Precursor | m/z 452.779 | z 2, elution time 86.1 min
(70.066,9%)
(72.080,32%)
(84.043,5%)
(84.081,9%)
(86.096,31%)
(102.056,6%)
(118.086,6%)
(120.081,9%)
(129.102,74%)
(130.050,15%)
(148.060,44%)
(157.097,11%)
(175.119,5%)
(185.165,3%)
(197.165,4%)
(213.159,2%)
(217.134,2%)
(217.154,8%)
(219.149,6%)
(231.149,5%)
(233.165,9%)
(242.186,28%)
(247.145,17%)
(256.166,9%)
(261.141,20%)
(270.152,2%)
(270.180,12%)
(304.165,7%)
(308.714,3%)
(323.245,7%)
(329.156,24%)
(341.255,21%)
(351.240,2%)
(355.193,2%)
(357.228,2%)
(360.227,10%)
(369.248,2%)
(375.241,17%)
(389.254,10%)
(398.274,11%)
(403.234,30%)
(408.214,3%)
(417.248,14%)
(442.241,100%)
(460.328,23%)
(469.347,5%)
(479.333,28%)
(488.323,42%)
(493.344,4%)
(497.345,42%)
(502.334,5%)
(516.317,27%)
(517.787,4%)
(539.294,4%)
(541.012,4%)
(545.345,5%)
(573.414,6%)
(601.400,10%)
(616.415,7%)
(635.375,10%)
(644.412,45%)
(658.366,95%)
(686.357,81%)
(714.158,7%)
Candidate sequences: {"GVLKVFLE": "98%"}
Mods: none | Explained intensity: 49% | Backbone bonds with an ion: 6 of 7 | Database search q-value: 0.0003 | Peptide ends: one end was not made by the enzyme
Peak labels: y1 148.060 | y2 261.141 | y3 408.214 | y5 635.375 | b2 157.097 | b3 270.180 | b4 398.274 | b5 497.345 | b6 644.412 | y1-H2O 130.050 | b5-H2O 479.333 | a2 129.102 | a3 242.186 | a5 469.347 | a6 616.415 | internal VLK 341.255 | internal VFL 360.227 | internal KVF 375.241 | internal LKVF 488.323 | Imm-V 72.080 | Imm-E-H2O 84.043 | Imm-K-NH3 84.081 | Imm-L/I 86.096 | Imm-E 102.056 | Imm-F 120.081

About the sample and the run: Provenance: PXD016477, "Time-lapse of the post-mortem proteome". The sample comes from Mus musculus. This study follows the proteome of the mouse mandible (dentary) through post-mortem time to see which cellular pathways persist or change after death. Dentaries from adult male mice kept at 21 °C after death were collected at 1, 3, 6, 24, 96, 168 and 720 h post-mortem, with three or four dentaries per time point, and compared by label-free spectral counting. Experimental condition: strain: CBB6F1; material: mandible (dentary); genotype: wild type; treatment: post-mortem at 21 °C; time: 24 h post-mortem. Enzyme: trypsin. Measurements were performed with Q Exactive as the instrument.